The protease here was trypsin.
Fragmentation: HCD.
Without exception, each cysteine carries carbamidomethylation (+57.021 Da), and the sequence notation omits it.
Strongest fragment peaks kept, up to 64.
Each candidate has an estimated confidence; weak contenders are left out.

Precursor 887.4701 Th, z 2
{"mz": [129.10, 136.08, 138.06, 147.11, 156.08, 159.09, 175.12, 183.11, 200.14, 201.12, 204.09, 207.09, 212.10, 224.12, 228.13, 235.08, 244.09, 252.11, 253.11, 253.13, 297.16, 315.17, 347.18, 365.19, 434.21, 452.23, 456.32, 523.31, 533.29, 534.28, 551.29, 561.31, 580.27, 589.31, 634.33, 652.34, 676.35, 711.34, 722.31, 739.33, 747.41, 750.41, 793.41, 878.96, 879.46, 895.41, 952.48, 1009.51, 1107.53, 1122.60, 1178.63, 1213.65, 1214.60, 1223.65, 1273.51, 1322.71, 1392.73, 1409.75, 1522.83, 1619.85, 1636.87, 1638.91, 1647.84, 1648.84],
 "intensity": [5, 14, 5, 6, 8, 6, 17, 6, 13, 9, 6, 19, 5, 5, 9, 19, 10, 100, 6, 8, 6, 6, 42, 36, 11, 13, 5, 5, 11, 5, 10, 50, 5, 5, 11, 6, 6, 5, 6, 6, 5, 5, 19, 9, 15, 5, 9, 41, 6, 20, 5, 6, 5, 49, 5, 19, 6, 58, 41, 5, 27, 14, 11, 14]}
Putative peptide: HNISVTLGYLDSWLR
P(correct): 0.99
Modifications: none; Share of listed intensity explained: 77%; Cleavages seen: 11 of 14; Observed mass: 1772.926 Da; Order not fixed by the main ion series: Y9-L10, S12-L14
Ions assigned:
- y(1), 175.12
- y(4), 561.31
- y(5), 676.35
- y(7), 952.48
- y(8), 1009.51
- y(9), 1122.60
- y(10), 1223.65
- y(11), 1322.71
- y(12), 1409.75
- y(13), 1522.83
- y(14), 1636.87
- b(2), 252.11
- b(3), 365.19
- b(4), 452.23
- b(5), 551.29
- b(6), 652.34
- y(12)-17, 1392.73
- y(14)-17, 1619.85
- b(2)-17, 235.08
- b(3)-18, 347.18
- b(4)-18, 434.21
- b(5)-18, 533.29
- b(6)-18, 634.33
- b(7)-18, 747.41
- a(2), 224.12
- parent-17^2+, 878.96
- int(IS-18), 183.11
- int(NI-28), 200.14
- int(IS), 201.12
- int(NI), 228.13
- int(NIS-18), 297.16
- int(NIS), 315.17
- Imm-Y, 136.08
- Imm-W, 159.09
- parent-17^2+ M+1, 879.46